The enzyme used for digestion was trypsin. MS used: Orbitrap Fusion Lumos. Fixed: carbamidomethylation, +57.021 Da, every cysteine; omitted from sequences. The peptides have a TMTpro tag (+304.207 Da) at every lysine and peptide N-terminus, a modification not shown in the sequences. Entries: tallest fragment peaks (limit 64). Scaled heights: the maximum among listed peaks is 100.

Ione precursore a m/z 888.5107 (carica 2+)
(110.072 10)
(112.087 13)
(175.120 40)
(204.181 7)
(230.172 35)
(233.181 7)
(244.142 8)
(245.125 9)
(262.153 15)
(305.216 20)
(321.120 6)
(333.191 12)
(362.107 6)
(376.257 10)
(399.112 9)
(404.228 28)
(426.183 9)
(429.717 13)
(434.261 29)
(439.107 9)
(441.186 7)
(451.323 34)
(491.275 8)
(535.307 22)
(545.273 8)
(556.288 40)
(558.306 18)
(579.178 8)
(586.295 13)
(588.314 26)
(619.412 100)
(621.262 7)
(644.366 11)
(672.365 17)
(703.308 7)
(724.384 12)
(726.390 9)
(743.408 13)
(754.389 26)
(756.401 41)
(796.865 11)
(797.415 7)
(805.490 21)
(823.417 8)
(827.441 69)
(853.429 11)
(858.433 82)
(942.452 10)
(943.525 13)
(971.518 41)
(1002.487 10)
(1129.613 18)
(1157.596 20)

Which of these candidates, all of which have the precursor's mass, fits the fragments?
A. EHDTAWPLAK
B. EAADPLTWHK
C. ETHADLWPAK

C
Totals of matched b and y ions: 4 for A, 2 for B and 11 for C.

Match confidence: fairly confident, 90%
Matched peaks:
y3 619.412
b5 858.433
b6 971.518
y1 451.323
b1 434.261
b2 535.307
y4 805.490
cleaved tag 305.216
b7 1157.596
b3 672.365
b4 743.408
a6 943.525
b5²⁺ 429.717
a3 644.366
imm. H 110.072